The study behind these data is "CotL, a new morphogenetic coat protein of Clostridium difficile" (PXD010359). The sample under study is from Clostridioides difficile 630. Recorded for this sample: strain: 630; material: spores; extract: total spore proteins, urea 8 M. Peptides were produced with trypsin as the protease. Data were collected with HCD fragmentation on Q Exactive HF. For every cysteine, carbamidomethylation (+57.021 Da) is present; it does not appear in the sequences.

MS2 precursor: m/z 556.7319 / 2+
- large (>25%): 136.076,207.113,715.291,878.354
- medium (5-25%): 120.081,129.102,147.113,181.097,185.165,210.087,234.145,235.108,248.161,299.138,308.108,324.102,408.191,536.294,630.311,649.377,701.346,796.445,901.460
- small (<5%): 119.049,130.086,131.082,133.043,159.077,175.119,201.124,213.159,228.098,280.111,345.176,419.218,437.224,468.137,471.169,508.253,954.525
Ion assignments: 120.08 (immonium F); 129.10 (y1-H2O); 130.09 (y1-NH3); 133.04 (immonium C(cam)); 136.08 (immonium Y); 147.11 (y1); 207.11 (a2); 235.11 (b2); 248.16 (y2); 280.11 (internal CF-CO); 308.11 (internal CF); 324.10 (internal YC); 408.19 (y3); 468.14 (internal CFC); 471.17 (internal YCF); 715.29 (y5); 878.35 (y6)
Likeliest peptide: AYYCFCTK (confident)
Mods: only the fixed ones; Formula: C50H69N11O14S2; Calculated mass: 1111.4467 Da; Explained intensity: 70%; Bonds covered: 5 of 7; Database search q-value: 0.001; Measured neutral mass: 1111.449 Da; Residues the ladder does not order: A1-Y2, C4-F5